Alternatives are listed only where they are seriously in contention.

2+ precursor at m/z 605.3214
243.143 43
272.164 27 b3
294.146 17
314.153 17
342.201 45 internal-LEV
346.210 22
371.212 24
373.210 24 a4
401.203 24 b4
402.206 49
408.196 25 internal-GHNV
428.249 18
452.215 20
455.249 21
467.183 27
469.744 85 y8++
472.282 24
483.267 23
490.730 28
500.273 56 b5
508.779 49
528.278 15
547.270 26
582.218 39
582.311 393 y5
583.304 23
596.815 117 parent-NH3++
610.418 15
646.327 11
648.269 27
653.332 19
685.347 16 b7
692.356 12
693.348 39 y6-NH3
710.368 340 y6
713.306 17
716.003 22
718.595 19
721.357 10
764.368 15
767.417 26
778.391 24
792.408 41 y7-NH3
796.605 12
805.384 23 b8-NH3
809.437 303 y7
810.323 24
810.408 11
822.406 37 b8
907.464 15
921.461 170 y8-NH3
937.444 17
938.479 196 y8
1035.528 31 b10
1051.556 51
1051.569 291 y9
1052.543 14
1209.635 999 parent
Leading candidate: SALEVQGHNVR [99%]
Modifications: none; Elemental formula: C50H84N18O17; Backbone bonds with an ion: 8 of 10; Source protein: ATP synthase subunit beta, mitochondrial (ATP2, P38482); Residues: 61-71; Species: Chlamydomonas reinhardtii; Precursor neutral mass: 1208.628 Da; Specificity: one end was not made by the enzyme; Order not fixed by the main ion series: S1-A2, N9-V10

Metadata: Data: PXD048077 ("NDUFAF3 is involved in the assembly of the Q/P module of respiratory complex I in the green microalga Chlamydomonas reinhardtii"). Taxonomy: Chlamydomonas reinhardtii. Conditions of this sample: material: purified mitochondria; extract: immunoprecipitation eluate. Enzyme used for proteolysis: trypsin. Spectra from Q Exactive.